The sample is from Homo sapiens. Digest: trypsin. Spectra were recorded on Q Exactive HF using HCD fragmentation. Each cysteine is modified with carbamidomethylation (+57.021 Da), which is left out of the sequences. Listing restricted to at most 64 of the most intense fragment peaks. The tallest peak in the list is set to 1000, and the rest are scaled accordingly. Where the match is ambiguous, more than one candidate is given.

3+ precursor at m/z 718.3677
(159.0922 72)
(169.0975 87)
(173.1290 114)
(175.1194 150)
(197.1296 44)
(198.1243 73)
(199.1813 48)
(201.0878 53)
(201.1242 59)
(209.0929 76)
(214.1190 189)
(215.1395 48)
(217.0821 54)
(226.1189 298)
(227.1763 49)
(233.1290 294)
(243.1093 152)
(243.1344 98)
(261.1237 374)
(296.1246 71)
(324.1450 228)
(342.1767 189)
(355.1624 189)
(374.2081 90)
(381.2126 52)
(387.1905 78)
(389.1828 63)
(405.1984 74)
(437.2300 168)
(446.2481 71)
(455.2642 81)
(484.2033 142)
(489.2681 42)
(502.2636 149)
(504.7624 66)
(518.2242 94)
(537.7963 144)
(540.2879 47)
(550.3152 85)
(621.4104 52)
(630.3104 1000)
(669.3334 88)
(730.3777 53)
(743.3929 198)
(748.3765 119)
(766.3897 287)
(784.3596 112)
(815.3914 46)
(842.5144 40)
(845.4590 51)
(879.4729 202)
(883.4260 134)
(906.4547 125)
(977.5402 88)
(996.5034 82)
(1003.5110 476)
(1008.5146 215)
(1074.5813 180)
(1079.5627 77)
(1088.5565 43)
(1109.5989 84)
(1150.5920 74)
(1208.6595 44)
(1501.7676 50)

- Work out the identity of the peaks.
  630.3104 -> y5, 1003.5110 -> y8, 261.1237 -> internal PY, 226.1189 -> internal PQ, 233.1290 -> internal PY-CO, 766.3897 -> b6, 324.1450 -> b2, 1008.5146 -> b8, 879.4729 -> b7, 743.3929 -> y6, 355.1624 -> internal PQE, 437.2300 -> b3, 502.2636 -> y8 2+, 484.2033 -> internal PQEE, 906.4547 -> y7, 748.3765 -> b6-H2O, 173.1290 -> internal LS-CO, 243.1344 -> internal EL, 374.2081 -> internal PYL, 169.0975 -> internal AP, 550.3152 -> b4, 387.1905 -> y3-H2O, 1079.5627 -> b9, 405.1984 -> y3, 1150.5920 -> b10, 198.1243 -> internal PQ-CO, 159.0922 -> W immonium, 504.7624 -> b8 2+, 201.1242 -> internal LS, 217.0821 -> internal SE, 201.0878 -> internal EA, 227.1763 -> internal LL, 215.1395 -> internal EL-CO, 199.1813 -> internal LL-CO

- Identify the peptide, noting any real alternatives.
  WHLLSELEAAPYLPQEEK
Match confidence: 0.99

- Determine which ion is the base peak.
  m/z 630.3104 = y5; the last 5 residues (PQEEK), charge 1+.

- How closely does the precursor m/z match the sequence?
  Theoretical m/z 718.3686; mass error -1.3 ppm.

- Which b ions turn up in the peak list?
  b2, b3, b4, b6, b7, b8, b9 and b10.

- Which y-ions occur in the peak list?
  y3, y5, y6, y7 and y8.